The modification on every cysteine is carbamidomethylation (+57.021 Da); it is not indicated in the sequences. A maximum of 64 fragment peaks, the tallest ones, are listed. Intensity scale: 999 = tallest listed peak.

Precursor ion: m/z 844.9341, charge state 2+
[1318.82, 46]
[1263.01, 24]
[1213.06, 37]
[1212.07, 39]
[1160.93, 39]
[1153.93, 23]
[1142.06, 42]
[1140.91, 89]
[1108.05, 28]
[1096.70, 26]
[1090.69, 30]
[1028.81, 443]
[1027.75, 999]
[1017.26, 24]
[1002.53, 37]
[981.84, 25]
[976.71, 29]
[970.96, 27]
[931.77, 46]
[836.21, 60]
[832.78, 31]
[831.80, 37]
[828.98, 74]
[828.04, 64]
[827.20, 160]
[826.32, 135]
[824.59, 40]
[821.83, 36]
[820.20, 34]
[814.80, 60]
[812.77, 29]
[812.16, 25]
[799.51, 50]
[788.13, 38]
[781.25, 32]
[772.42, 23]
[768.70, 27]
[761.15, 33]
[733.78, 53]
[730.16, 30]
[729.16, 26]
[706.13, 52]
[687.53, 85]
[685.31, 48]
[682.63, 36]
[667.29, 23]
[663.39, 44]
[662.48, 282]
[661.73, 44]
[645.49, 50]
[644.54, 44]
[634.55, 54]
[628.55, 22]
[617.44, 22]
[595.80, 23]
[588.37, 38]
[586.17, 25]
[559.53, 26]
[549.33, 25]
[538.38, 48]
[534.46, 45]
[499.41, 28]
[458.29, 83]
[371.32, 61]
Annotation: 371.32 -> y3; 458.29 -> y4; 628.55 -> y6; 1027.75 -> y11; 1140.91 -> y12; 549.33 -> b5; 662.48 -> b6; 1318.82 -> b14; 644.54 -> b6-H2O; 645.49 -> b6-NH3; 634.55 -> a6; 663.39 -> b6 iso1; 1028.81 -> y11 iso1; 1142.06 -> y12 iso1
Hits:
* YDAQALPSGGTVASPVR	0.99
Formula: C73H117N21O25 | Mass error: +0.4 ppm | Intensity explained: 52% | Backbone bonds with an ion: 5 of 16 | Residues the ladder does not order: Y1-A5, P7-T11, V12-A13, P15-R17

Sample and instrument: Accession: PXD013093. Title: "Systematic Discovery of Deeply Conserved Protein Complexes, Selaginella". Biological source: Selaginella moellendorffii. Recorded for this sample: run type: fraction series; material: green tissue; extract: native protein extract, size exclusion chromatography; fraction: SEC fraction 33. Protein digestion was performed with trypsin. Spectra from Orbitrap Fusion Lumos. MS2 resolution: low (0.5 m/z tolerance).